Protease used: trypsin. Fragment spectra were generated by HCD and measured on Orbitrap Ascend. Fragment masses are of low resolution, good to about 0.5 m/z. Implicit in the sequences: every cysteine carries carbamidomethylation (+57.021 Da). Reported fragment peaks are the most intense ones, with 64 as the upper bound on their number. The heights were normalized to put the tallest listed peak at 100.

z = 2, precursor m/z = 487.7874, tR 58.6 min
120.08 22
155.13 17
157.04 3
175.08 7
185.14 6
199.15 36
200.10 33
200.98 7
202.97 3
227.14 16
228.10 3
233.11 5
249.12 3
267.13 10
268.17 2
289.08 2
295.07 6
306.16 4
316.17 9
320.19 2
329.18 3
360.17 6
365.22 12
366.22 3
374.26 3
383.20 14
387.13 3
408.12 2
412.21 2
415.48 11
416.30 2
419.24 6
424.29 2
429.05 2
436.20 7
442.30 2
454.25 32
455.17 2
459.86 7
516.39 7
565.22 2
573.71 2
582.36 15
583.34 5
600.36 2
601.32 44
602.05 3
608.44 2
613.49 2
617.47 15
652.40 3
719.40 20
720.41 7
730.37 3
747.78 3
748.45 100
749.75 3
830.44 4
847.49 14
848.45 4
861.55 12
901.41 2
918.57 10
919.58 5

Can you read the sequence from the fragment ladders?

Since the precursor at m/z 487.7874 has charge 2+, its neutral mass is 973.560 Da.

y series, C-terminal residue first, counted from water plus a proton (19.018):
y 185.14: +166.12 = residues not identified by this step
y 383.20: +198.06 = possibly P + T, or V + V (order not shown)
y 454.25: +71.05 = A
y 601.32: +147.07 = F
y 748.45: +147.13 = F
y 861.55: +113.10 = L/I
Gap from the last y ion to MH+: 113.02 = L/I

Take a proton (1.007) as the start and read the b series from the N-terminus:
b2 227.14: +226.13 = possibly E + P, or L/I + L/I (order not shown)
b3 374.26: +147.12 = F

Together the steps give LLFFA<198.06><166.12>, with each open stretch written as its mass. I and L are not distinguished.

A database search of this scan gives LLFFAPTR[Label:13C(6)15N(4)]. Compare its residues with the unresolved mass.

198.06: PT, 198.100 by calculation
166.12: R[Label:13C(6)15N(4)], 166.109 by calculation
The whole peptide comes to 973.562 Da, against 973.560 measured.

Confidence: 99%
Explained peaks:
mz,ion
185.14,y1
383.20,y3
454.25,y4
601.32,y5
748.45,y6
861.55,y7
227.14,b2
374.26,b3
365.22,y3-H2O
436.20,y4-H2O
730.37,y6-H2O
199.15,a2
120.08,imm. F
455.17,y4 isotope